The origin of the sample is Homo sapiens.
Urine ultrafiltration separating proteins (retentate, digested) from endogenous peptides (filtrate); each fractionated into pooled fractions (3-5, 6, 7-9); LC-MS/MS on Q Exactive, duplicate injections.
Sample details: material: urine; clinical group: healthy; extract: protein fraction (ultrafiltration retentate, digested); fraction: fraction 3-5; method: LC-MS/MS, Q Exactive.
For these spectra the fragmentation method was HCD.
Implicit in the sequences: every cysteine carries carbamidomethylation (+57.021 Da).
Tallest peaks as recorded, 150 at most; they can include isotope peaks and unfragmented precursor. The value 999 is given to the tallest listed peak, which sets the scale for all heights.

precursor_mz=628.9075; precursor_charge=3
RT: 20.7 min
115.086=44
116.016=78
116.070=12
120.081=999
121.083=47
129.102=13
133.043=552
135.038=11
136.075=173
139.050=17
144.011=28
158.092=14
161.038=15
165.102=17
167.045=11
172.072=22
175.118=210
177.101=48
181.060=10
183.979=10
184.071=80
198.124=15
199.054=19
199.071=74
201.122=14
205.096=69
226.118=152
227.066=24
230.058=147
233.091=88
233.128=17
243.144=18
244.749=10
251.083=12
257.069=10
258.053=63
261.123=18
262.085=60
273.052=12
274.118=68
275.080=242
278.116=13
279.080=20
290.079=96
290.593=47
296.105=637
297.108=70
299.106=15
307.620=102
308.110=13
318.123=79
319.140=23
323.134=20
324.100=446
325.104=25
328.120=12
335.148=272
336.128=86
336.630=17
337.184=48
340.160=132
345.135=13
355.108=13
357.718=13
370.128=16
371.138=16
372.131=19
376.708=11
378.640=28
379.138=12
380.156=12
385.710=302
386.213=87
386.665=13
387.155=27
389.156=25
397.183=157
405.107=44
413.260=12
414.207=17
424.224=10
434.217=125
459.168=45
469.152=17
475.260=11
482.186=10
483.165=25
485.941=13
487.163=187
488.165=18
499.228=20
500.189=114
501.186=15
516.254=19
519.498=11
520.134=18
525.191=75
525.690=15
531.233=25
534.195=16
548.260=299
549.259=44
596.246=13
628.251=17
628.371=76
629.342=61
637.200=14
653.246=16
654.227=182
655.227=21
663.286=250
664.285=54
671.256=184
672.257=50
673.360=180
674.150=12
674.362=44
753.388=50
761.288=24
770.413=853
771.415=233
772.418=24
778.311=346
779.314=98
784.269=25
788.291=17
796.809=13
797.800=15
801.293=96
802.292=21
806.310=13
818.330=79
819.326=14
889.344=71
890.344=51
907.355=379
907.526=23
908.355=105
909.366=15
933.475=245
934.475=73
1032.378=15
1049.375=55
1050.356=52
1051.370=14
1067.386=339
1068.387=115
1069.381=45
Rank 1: CNPQNGFCEDDNVCR
Confidence: 99%
Mass error: +1.1 ppm | Share of listed intensity explained: 55% | Cleavages seen: 12 of 14 | Protein match: Protein delta homolog 1 (DLK1, P80370) | Position in protein: 30-44 | Organism: Homo sapiens | Precursor neutral mass: 1883.701 Da
Peak annotations: 120.081 is immonium F, 121.083 is immonium F isotope, 133.043 is a1, 158.092 is y1-NH3, 172.072 is internal-NG, 175.118 is y1, 177.101 is internal-GF-CO, 198.124 is internal-PQ-CO, 205.096 is internal-GF, 226.118 is internal-PQ, 257.069 is b2-H2O, 258.053 is b2-NH3, 262.085 is internal-CE-CO, 275.080 is b2, 290.079 is internal-CE, 318.123 is y2-NH3, 319.140 is internal-NGF, 335.148 is y2, 340.160 is internal-NPQ, 355.108 is b3-NH3, 372.131 is b3, 397.183 is internal-PQNG, 405.107 is internal-CED, 434.217 is y3, 483.165 is b4-NH3, 500.189 is b4, 520.134 is internal-CEDD, 525.191 is y8-H2O++, 525.690 is y8-H2O++ isotope, 531.233 is y4-NH3, 534.195 is y8++, 548.260 is y4, 549.259 is y4 isotope, 653.246 is b6-H2O, 654.227 is b6-NH3, 655.227 is b6-NH3 isotope, 663.286 is y5, 664.285 is y5 isotope, 671.256 is b6, 672.257 is b6 isotope, 761.288 is y6-NH3, 778.311 is y6, 779.314 is y6 isotope, 796.809 is y13-H2O++, 801.293 is b7-NH3, 802.292 is b7-NH3 isotope, 818.330 is b7, 819.326 is b7 isotope, 889.344 is y7-H2O, 890.344 is y7-H2O isotope, 907.355 is y7, 908.355 is y7 isotope, 909.366 is y7 2nd isotope, 1049.375 is y8-H2O, 1050.356 is y8-NH3, 1067.386 is y8, 1068.387 is y8 isotope, 1069.381 is y8 2nd isotope